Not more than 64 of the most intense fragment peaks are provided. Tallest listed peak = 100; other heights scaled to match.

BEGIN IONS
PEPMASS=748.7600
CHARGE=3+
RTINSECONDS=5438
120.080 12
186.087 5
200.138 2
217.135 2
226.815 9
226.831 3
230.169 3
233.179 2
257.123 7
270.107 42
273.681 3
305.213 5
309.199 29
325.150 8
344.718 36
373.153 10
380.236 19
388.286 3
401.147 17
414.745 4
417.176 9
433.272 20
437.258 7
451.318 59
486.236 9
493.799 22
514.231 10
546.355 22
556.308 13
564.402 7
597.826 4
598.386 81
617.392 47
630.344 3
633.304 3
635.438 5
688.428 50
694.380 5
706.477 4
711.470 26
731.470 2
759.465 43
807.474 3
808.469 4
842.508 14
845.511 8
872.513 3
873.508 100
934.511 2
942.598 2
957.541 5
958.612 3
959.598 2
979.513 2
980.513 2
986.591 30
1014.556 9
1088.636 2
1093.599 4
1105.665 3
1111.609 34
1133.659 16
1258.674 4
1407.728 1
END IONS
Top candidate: (+304.21)-QLAAANIFPGDMLFK(+304.21)
Posterior probability: 99%
Also possible: -
Modified residues: a TMTpro tag on the N-terminus and a TMTpro tag on K15; Molecular formula: C92[13C]14H168N20[15N]4O26S; Calculated monoisotopic mass: 2243.2633 Da; Intensity explained: 75%; Bond coverage: 14 of 14; Residues the ladder does not order: none
Explained peaks: {"873.508": "b_6", "598.386": "y_2", "451.318": "y_1", "688.428": "b_4", "617.392": "b_3", "759.465": "b_5", "270.107": "int PGD", "1111.609": "y_7", "986.591": "b_7", "711.470": "y_3", "546.355": "b_2", "433.272": "b_1", "401.147": "int PGDM", "1133.659": "b_8", "842.508": "y_4", "556.308": "y_7(2+)", "120.080": "imm(F)", "514.231": "int PGDML", "417.176": "int FPGD", "1014.556": "y_6", "845.511": "a_6", "257.123": "int AAN", "305.213": "tag ion", "186.087": "int AN", "957.541": "y_5", "1258.674": "y_8", "1093.599": "y_7-H2O", "1105.665": "a_8", "731.470": "a_5"}

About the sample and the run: The protein sample was treated with trypsin for digestion. The data come from Orbitrap Fusion Lumos.